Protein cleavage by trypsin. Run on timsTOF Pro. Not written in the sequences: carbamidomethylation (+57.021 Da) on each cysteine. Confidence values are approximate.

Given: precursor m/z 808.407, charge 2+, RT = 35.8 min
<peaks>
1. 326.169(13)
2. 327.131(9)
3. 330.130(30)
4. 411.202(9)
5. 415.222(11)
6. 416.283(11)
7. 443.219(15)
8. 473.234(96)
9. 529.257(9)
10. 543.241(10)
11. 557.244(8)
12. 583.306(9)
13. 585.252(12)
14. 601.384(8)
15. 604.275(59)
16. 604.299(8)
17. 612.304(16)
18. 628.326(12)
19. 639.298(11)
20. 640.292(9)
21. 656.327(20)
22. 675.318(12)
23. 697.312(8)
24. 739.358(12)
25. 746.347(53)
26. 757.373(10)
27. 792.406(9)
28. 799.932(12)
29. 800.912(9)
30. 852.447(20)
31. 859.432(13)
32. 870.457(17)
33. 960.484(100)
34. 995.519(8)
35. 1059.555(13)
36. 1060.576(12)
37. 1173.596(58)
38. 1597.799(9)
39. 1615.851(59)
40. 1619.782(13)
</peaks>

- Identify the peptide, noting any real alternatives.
  AEEINVTIAAMPNDK
Estimated confidence: 0.99
Alternatives: none

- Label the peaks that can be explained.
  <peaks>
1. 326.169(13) [?]
2. 327.131(9) [int(PND)]
3. 330.130(30) [b3]
4. 411.202(9) [?]
5. 415.222(11) [a4]
6. 416.283(11) [?]
7. 443.219(15) [b4]
8. 473.234(96) [y4]
9. 529.257(9) [?]
10. 543.241(10) [?]
11. 557.244(8) [?]
12. 583.306(9) [?]
13. 585.252(12) [?]
14. 601.384(8) [?]
15. 604.275(59) [y5]
16. 604.299(8) [?]
17. 612.304(16) [?]
18. 628.326(12) [?]
19. 639.298(11) [b6-NH3]
20. 640.292(9) [?]
21. 656.327(20) [b6]
22. 675.318(12) [y6]
23. 697.312(8) [?]
24. 739.358(12) [b7-H2O]
25. 746.347(53) [y7]
26. 757.373(10) [b7]
27. 792.406(9) [?]
28. 799.932(12) [?]
29. 800.912(9) [?]
30. 852.447(20) [b8-H2O]
31. 859.432(13) [y8]
32. 870.457(17) [b8]
33. 960.484(100) [y9]
34. 995.519(8) [b10-NH3]
35. 1059.555(13) [y10]
36. 1060.576(12) [?]
37. 1173.596(58) [y11]
38. 1597.799(9) [?]
39. 1615.851(59) [?]
40. 1619.782(13) [?]
</peaks>

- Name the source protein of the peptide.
  Probable periplasmic serine endoprotease DegP-like (htrA, P0C114), residues 394 to 408.

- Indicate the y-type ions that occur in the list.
  y4, y5, y6, y7, y8, y9, y10 and y11.

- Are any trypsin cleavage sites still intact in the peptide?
  No site was missed.

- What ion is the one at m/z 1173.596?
  That peak, m/z 1173.596, is y11: the last 11 residues (NVTIAAMPNDK), charge 1+.